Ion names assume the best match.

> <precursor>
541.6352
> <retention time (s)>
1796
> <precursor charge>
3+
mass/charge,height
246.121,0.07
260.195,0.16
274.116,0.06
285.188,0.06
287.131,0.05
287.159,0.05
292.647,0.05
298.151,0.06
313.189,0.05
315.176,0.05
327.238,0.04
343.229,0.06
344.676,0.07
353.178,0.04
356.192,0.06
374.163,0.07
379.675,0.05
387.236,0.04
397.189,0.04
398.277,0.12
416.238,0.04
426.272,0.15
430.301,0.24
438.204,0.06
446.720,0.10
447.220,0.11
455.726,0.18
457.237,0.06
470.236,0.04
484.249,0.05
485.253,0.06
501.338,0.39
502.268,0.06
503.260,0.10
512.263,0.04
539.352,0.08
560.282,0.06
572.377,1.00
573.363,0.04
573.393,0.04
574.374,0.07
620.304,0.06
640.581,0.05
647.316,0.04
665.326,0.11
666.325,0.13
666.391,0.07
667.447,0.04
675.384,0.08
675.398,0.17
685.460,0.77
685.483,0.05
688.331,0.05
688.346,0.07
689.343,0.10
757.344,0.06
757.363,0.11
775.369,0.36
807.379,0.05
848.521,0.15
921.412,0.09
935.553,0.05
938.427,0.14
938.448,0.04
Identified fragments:
260.195	y2 +LK
430.301	y4 +GL
501.338	y5 +A
572.377	y6 +A
685.460	y7 +L
343.229	y7 2+
848.521	y8 +Y
935.553	y9 +S
675.398	y13 2+
274.116	b2 +SW
503.260	b4 +KT
560.282	b5 +G
688.346	b6 +Q
344.676	b6 2+
775.369	b7 +S
938.427	b8 +Y
666.391	y13-H2O 2+
485.253	b4-H2O
757.363	b7-H2O
379.675	b7-NH3 2+
921.412	b8-NH3
246.121	a2
313.189	internal LAAG
374.163	internal TGQS
Sequence: SWKTGQSYLAAGLLK
ID confidence: 99%
PTMs: none; Mass error: +0.6 ppm; Cleavages seen: 10 of 14; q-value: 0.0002; Protein match: Peroxisomal trans-2-enoyl-CoA reductase (Pecr, Q99MZ7); Location: 3-17; Species: Mus musculus; Measured neutral mass: 1621.884 Da; Order taken from the database: S1-W2, K3-T4, G12-L13, L14-K15

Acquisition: Organism: Mus musculus. Recorded for this sample: material: kidney; extract: endogenous peptide extract. Which protease was used? None; the peptides were measured undigested. Acquisition was done on timsTOF HT.